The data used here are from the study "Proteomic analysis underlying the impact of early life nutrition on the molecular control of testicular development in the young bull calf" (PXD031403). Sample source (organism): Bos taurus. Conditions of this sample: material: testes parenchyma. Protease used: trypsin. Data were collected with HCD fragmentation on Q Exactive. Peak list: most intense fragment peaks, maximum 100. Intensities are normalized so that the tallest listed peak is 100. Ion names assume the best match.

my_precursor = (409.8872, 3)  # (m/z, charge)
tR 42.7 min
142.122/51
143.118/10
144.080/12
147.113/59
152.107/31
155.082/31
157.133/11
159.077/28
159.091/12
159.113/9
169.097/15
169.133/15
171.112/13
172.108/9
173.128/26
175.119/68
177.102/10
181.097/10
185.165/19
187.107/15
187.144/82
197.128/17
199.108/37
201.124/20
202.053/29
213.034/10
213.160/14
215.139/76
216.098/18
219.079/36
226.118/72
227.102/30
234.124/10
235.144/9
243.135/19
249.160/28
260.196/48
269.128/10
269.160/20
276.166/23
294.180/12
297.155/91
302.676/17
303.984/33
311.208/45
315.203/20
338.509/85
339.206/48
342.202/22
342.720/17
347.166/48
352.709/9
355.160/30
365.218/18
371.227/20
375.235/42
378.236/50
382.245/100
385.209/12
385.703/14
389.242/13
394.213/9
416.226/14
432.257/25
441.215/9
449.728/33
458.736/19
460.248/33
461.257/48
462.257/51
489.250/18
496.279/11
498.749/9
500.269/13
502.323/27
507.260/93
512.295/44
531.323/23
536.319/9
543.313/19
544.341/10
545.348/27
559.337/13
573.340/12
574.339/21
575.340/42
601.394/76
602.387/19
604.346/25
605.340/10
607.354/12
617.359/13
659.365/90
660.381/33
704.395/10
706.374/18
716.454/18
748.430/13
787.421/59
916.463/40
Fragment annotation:
* 175.119 = y1+
* 187.144 = a2+
* 197.128 = b2-H2O+
* 215.139 = b2+
* 276.166 = y2+
* 294.180 = b3-H2O+
* 338.509 = y8+++
* 355.160 = internal PEQ
* 375.235 = y3+
* 385.209 = y6-H2O++
* 385.703 = y6-NH3++
* 394.213 = y6++
* 449.728 = y7-H2O++
* 458.736 = y7++
* 498.749 = y8-NH3++
* 507.260 = y8++
* 512.295 = y4+
* 659.365 = y5+
* 787.421 = y6+
* 916.463 = y7+
Suggested sequence: LTPEQFHVTR
P(correct): 0.99
Could also be: none found
Modified residues: none
Intensity explained: 30%
Residues whose order the peaks leave open: L1-T2